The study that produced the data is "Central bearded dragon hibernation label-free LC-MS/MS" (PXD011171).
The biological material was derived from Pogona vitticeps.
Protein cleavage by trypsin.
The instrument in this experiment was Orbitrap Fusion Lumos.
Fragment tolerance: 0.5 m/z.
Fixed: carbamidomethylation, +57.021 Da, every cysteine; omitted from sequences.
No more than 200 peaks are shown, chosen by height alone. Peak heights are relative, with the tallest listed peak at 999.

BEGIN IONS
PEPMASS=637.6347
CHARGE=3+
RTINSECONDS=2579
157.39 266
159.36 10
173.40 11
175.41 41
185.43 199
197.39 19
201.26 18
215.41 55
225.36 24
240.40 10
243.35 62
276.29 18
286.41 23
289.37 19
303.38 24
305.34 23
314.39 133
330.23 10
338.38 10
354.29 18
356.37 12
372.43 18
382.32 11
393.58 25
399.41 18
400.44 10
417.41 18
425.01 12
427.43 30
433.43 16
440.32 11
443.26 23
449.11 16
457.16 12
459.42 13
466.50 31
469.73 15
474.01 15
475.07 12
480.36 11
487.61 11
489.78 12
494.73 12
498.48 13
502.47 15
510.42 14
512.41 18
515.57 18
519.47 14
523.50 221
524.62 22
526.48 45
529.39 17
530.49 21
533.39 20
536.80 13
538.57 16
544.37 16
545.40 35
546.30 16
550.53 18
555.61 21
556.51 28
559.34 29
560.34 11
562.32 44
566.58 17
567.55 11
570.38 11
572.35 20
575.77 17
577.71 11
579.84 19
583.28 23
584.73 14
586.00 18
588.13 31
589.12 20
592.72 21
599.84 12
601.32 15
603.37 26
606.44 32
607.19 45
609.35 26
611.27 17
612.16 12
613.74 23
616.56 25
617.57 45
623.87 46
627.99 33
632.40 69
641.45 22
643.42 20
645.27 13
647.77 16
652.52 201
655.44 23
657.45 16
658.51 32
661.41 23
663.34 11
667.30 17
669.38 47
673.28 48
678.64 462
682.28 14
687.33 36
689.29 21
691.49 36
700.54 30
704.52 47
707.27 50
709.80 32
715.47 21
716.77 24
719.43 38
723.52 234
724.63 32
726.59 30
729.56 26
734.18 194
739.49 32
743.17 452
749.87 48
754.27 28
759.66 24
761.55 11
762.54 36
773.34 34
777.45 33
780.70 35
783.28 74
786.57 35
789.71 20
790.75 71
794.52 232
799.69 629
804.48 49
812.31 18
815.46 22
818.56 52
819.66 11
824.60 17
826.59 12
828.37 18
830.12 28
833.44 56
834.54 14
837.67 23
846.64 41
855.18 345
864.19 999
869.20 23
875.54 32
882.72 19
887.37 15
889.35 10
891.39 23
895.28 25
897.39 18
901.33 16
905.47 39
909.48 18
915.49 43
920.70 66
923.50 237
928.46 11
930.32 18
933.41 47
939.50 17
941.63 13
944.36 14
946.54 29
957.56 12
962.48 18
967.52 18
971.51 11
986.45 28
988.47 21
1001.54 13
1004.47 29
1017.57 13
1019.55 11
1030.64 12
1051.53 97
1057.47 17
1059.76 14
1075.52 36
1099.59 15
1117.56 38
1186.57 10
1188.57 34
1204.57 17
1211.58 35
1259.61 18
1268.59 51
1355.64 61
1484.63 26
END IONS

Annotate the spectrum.
864.19 y15^2+, 799.69 y14^2+, 678.64 y12^2+, 743.17 y13^2+, 855.18 y15-H2O^2+, 157.39 a2 or y1-H2O, 923.50 y8, 723.52 y6, 794.52 y7, 523.50 y4, 652.52 y5, 185.43 b2, 734.18 y13-H2O^2+, 314.39 b3, 1051.53 y9, 920.70 y16^2+, 1355.64 y12, 1268.59 y11, 526.48 y9^2+, 175.41 y1, 1117.56 b10, 1211.58 y10, 1188.57 b11, 724.63 y6 isotope, 606.44 y10^2+, 466.50 y3, 700.54 b7, 427.43 b4, 556.51 b5, 303.38 y2, 524.62 y4 isotope, 988.47 b9

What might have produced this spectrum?
ALELESGCKEAAEGYQR
Conf.: 99%

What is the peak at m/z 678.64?
At m/z 678.64 the ion is y12^2+, which denotes the last 12 residues (SGCKEAAEGYQR), charge 2+.

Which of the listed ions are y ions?
y1, y2, y3, y4, y5, y6, y7, y8, y9, y10, y11, y12, y13, y14, y15 and y16.

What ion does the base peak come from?
Ion: y15^2+. m/z: 864.19. Corresponds to the last 15 residues (ELESGCKEAAEGYQR), charge 2+.